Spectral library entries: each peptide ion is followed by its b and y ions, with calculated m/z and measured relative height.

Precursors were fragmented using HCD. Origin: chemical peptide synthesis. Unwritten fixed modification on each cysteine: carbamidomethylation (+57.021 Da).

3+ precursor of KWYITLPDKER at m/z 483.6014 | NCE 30
	pico 175.1190 intens. 6 y1+
	pico 216.6319 intens. 2 y3++
	pico 304.1616 intens. 3 y2+
	pico 315.1815 intens. 3 b2+
	pico 322.6718 intens. 76 y5++
	pico 346.6920 intens. 2 b5++
	pico 379.2138 intens. 6 y6++
	pico 429.7376 intens. 3 y7++
	pico 432.2565 intens. 17 y3+
	pico 486.2797 intens. 6 y8++
	pico 547.2834 intens. 19 y4+
	pico 567.8113 intens. 21 y9++
	pico 591.3289 intens. 11 b4+
	pico 644.3362 intens. 100 y5+
	pico 660.8510 intens. 19 y10++
	pico 692.3766 intens. 22 b5+
	pico 757.4203 intens. 7 y6+
	pico 805.4607 intens. 8 b6+
	pico 858.4680 intens. 13 y7+
	pico 971.5520 intens. 6 y8+

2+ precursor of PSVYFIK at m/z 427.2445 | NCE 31
	pico 147.1128 intens. 88 y1+
	pico 185.0921 intens. 39 b2+
	pico 260.1969 intens. 39 y2+
	pico 284.1605 intens. 17 b3+
	pico 407.2653 intens. 28 y3+
	pico 447.2238 intens. 20 b4+
	pico 570.3286 intens. 39 y4+
	pico 594.2922 intens. 13 b5+
	pico 669.3970 intens. 26 y5+
	pico 756.4291 intens. 100 y6+

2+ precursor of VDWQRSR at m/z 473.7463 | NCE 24
	pico 175.1190 intens. 2 y1+
	pico 215.1026 intens. 2 b2+
	pico 262.1510 intens. 1 y2+
	pico 366.6986 intens. 100 y5++
	pico 424.2121 intens. 3 y6++
	pico 772.3737 intens. 1 b6+

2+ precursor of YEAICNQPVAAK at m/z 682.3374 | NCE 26
	pico 147.1128 intens. 8 y1+
	pico 218.1499 intens. 15 y2+
	pico 289.1870 intens. 22 y3+
	pico 293.1132 intens. 64 b2+
	pico 364.1503 intens. 74 b3+
	pico 388.2554 intens. 2 y4+
	pico 444.2238 intens. 14 y8++
	pico 477.2344 intens. 11 b4+
	pico 485.3082 intens. 39 y5+
	pico 500.7658 intens. 7 y9++
	pico 536.2844 intens. 13 y10++
	pico 600.8057 intens. 4 y11++
	pico 613.3668 intens. 6 y6+
	pico 637.2650 intens. 3 b5+
	pico 727.4097 intens. 26 y7+
	pico 751.3079 intens. 2 b6+
	pico 879.3665 intens. 7 b7+
	pico 887.4404 intens. 100 y8+
	pico 1000.5244 intens. 33 y9+
	pico 1071.5615 intens. 62 y10+
	pico 1075.4877 intens. 3 b9+
	pico 1146.5248 intens. 3 b10+
	pico 1200.6041 intens. 3 y11+
	pico 1217.5619 intens. 2 b11+

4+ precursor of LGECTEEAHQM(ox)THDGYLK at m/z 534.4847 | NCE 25
	pico 147.1128 intens. 5 y1+
	pico 171.1128 intens. 19 b2+
	pico 260.1969 intens. 1 y2+
	pico 300.1554 intens. 7 b3+
	pico 415.8609 intens. 2 y10+++
	pico 439.5399 intens. 7 y11+++
	pico 480.2816 intens. 4 y4+
	pico 482.5541 intens. 3 y12+++
	pico 514.2111 intens. 4 b9++
	pico 525.5683 intens. 3 y13+++
	pico 554.7582 intens. 1 y9++
	pico 559.2509 intens. 17 y14+++
	pico 595.3086 intens. 2 y5+
	pico 612.5944 intens. 54 y15+++
	pico 623.2877 intens. 7 y10++
	pico 625.9139 intens. 4 b16+++
	pico 655.6086 intens. 21 y16+++
	pico 658.8062 intens. 9 y11++
	pico 663.6086 intens. 4 b17+++
	pico 674.6158 intens. 100 y17+++
	pico 723.3275 intens. 14 y12++
	pico 787.8488 intens. 13 y13++
	pico 819.3189 intens. 1 b7+
	pico 838.3727 intens. 33 y14++
	pico 918.3880 intens. 27 y15++
	pico 938.3672 intens. 4 b16++

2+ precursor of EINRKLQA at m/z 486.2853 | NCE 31
	pico 218.1135 intens. 34 y2+
	pico 243.1339 intens. 34 b2+
	pico 365.2219 intens. 44 y6++
	pico 377.7321 intens. 42 b6++
	pico 441.7614 intens. 44 b7++
	pico 513.2780 intens. 17 b4+
	pico 641.3729 intens. 74 b5+
	pico 729.4366 intens. 100 y6+
	pico 754.4570 intens. 76 b6+

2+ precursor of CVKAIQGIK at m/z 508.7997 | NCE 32
	pico 147.1128 intens. 52 y1+
	pico 260.1064 intens. 30 b2+
	pico 260.1969 intens. 8 y2+
	pico 317.2183 intens. 20 y3+
	pico 350.6942 intens. 2 b6++
	pico 379.2049 intens. 7 b7++
	pico 379.2502 intens. 18 y7++
	pico 388.2013 intens. 5 b3+
	pico 428.7844 intens. 8 y8++
	pico 445.2769 intens. 15 y4+
	pico 459.2384 intens. 14 b4+
	pico 558.3610 intens. 21 y5+
	pico 572.3225 intens. 11 b5+
	pico 629.3981 intens. 65 y6+
	pico 700.3810 intens. 5 b6+
	pico 757.4930 intens. 100 y7+
	pico 856.5615 intens. 7 y8+
	pico 870.4866 intens. 8 b8+

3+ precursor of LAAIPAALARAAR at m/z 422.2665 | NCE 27
	pico 175.1190 intens. 3 y1+
	pico 185.1284 intens. 18 b2+
	pico 256.1656 intens. 16 b3+
	pico 400.2485 intens. 1 y8++
	pico 448.7749 intens. 100 y9++
	pico 505.3169 intens. 12 y10++
	pico 540.8354 intens. 73 y11++
	pico 576.3540 intens. 37 y12++
	pico 896.5425 intens. 2 y9+